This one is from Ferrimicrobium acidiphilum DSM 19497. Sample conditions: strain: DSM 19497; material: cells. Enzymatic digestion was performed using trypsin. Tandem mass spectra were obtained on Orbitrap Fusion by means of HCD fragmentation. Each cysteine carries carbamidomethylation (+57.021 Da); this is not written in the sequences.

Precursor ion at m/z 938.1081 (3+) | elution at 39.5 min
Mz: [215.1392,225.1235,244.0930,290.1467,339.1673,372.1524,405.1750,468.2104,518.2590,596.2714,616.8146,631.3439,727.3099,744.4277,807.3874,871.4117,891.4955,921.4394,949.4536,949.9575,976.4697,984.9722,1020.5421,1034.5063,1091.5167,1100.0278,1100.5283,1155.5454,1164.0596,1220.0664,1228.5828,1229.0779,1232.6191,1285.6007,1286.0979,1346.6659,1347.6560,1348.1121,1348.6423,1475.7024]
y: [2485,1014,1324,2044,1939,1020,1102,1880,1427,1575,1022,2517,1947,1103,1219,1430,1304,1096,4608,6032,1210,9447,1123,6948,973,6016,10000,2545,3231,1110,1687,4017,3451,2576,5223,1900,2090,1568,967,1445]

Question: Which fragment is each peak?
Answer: 290.1467: y2 +DR; 405.1750: y3 +D; 518.2590: y4 +L; 631.3439: y5 +L; 744.4277: y6 +I; 891.4955: y7 +F; 1020.5421: y8 +E; 1232.6191: y10 +PD; 616.8146: y10(2+); 1346.6659: y11 +N; 1475.7024: y12 +E; 871.4117: y14(2+) +EH; 949.4536: y16(2+) +GV; 984.9722: y17(2+) +A; 1034.5063: y18(2+) +V; 1100.0278: y19(2+) +M; 1164.0596: y20(2+) +Q; 1228.5828: y21(2+) +E; 1285.6007: y22(2+) +N; 1091.5167: y19-17(2+); 1155.5454: y20-17(2+); 1220.0664: y21-17(2+); 225.1235: b2-18; 339.1673: b3-18; 468.2104: b4-18; 596.2714: b5-18; 727.3099: b6-18; 215.1392: a2; 244.0930: NE internal; 372.1524: NEQ internal; 949.9575: y16(2+) iso1; 1100.5283: y19(2+) iso1; 1229.0779: y21(2+) iso1; 1286.0979: y22(2+) iso1

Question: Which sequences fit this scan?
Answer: ELNEQMVAGVEHENPDEFILLDDR
Match confidence: 0.99
Alternative assignments: none found

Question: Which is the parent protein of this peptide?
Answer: Colanic acid/biofilm transcriptional regulator (FEAC_12430, A0A0D8FVD7), residues 111 to 134.

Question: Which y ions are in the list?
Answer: y2, y3, y4, y5, y6, y7, y8, y10, y11, y12, y14, y16, y17, y18, y19, y20, y21 and y22.

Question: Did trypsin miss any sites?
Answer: No missed cleavages.